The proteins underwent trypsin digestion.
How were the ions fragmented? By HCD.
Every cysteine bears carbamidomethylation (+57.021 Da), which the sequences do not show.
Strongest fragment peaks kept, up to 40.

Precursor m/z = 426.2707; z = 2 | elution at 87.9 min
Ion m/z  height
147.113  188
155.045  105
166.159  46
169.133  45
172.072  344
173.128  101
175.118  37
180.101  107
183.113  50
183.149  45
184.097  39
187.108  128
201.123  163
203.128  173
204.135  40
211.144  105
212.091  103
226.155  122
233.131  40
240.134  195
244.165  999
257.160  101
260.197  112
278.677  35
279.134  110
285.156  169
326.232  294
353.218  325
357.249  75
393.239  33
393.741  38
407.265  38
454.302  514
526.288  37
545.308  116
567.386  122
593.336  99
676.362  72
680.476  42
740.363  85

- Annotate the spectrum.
  m/z 147.113: y1 +K
m/z 244.165: y2 +P
m/z 357.249: y3 +L
m/z 454.302: y4 +P
m/z 567.386: y5 +I
m/z 680.476: y6 +L
m/z 172.072: b2 +GN
m/z 285.156: b3 +L
m/z 226.155: y2-H2O
m/z 155.045: b2-NH3
m/z 257.160: a3
m/z 183.149: int. IP-CO
m/z 211.144: int. IP

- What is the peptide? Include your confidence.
    GNLIPLPK, 99%

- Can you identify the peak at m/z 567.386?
  The peak at m/z 567.386 is the ion y5, which here means the last 5 residues (IPLPK), charge 1+.

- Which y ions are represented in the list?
  y1, y2, y3, y4, y5 and y6.

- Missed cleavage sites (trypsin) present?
  None present.

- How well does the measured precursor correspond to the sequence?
  Calculation gives m/z 426.2711, hence an error of -0.9 ppm.